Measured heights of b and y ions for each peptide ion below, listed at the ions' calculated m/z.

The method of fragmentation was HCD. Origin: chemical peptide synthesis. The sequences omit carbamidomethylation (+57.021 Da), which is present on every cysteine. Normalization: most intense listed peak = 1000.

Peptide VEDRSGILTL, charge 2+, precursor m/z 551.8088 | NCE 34
132.10[320] y1+,
229.12[50] b2+,
233.15[680] y2+,
322.65[20] b6++,
346.23[10] y3+,
379.20[20] b7++,
435.74[20] b8++,
486.26[80] b9++,
500.25[40] b4+,
587.28[20] b5+,
644.30[190] b6+,
757.38[1000] b7+,
759.47[30] y7+,
870.47[900] b8+,
874.50[150] y8+,
971.52[170] b9+,
1003.54[90] y9+

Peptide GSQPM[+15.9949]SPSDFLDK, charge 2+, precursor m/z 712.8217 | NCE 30
145.06[30] b2+,
147.11[50] y1+,
262.14[80] y2+,
273.12[20] b3+,
375.22[40] y3+,
522.29[90] y4+,
576.77[1000] y10++,
637.32[20] y5+,
640.79[20] y11++,
724.35[20] y6+,
821.40[250] y7+,
908.44[260] y8+,
1055.47[70] y9+,
1152.52[500] y10+

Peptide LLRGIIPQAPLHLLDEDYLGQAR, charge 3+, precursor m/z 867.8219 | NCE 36
175.12[290] y1+,
227.18[180] b2+,
382.26[100] b7++,
383.28[90] b3+,
431.24[100] y4+,
481.81[190] b9++,
544.32[90] y5+,
553.38[160] b5+,
655.41[370] b12++,
666.47[920] b6+,
707.38[930] y6+,
711.95[50] b13++,
715.36[70] y12++,
822.41[250] y7+,
891.58[390] b8+,
948.04[60] b17++,
951.45[530] y8+,
962.61[860] b9+,
1059.67[60] b10+,
1066.48[500] y9+,
1172.75[750] b11+,
1179.56[1000] y10+,
1292.65[610] y11+,
1429.71[170] y12+,
1542.79[90] y13+

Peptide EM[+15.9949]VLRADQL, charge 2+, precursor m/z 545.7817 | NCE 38
132.10[325] y1+,
260.16[50] y2+,
277.09[350] b2+,
376.15[38] b3+,
489.24[38] b4+,
602.33[438] y5+,
645.34[50] b5+,
715.41[625] y6+,
814.48[1000] y7+,
831.40[238] b7+,
959.46[50] b8+

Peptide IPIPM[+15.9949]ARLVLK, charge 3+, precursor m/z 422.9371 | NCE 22
147.11[20] y1+,
211.14[100] b2+,
324.23[10] b3+,
472.29[560] y8++,
504.31[30] b9++,
528.83[190] y9++,
560.85[30] b10++,
577.36[1000] y10++,
943.58[40] y8+